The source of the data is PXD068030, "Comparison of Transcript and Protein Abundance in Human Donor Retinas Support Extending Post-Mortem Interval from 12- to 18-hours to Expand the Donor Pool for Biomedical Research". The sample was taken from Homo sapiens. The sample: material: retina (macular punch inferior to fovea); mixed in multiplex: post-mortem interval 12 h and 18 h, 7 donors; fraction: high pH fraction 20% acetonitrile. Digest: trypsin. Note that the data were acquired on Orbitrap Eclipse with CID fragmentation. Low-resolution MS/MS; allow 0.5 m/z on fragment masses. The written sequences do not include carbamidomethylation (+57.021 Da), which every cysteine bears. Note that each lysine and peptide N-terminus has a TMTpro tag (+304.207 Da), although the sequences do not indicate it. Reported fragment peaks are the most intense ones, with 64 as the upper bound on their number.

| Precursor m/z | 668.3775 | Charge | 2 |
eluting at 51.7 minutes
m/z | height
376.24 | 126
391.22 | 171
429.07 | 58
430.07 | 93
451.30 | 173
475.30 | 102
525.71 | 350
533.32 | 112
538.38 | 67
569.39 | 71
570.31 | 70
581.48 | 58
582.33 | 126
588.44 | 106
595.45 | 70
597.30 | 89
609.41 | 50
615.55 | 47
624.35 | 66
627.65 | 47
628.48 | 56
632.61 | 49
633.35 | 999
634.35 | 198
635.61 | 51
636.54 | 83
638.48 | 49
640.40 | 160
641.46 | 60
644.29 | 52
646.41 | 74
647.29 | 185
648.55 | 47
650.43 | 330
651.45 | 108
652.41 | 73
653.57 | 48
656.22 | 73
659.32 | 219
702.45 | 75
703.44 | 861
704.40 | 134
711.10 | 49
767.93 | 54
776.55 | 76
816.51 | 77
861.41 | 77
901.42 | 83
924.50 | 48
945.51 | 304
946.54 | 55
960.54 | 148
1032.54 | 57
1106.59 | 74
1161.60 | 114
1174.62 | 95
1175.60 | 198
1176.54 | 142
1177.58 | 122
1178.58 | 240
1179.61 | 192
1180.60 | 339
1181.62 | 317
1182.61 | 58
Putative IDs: {"AVLDLESER": "99%"}
Modifications: only the fixed ones | Calculated mass: 1334.7366 Da | Share of listed intensity explained: 42% | Backbone bonds with an ion: 8 of 8 | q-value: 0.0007 | Protein: Helicase-like transcription factor (HLTF, Q14527) | Residues: 572-580 | Protein's organism: Homo sapiens | Precursor neutral mass: 1334.740 Da | Stretches of unproven order: none
Annotated peaks:
mz,ion
376.24,b1
391.22,y3
475.30,b2
588.44,b3
633.35,y5
634.35,y5+i
659.32,prec-H2O^2
703.44,b4
704.40,b4+i
816.51,b5
861.41,y7
945.51,b6
946.54,b6+i
960.54,y8
1032.54,b7
1161.60,b8